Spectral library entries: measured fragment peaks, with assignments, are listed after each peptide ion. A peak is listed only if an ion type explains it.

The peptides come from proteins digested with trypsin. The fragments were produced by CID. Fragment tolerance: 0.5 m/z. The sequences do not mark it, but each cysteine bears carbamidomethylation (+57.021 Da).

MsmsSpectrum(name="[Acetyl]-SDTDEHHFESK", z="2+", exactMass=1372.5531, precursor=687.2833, ions=[
    (565.35,37,"y9++"),
    (622.98,33,"y10++"),
    (647.19,36,"y5"),
    (678.15,100,"p-H2O++"),
    (784.45,23,"y6"),
    (864.30,40,"b7"),
    (1140.35,56,"b9"),
    (1141.43,31,"b9 M+1")
])
Match confidence: 99%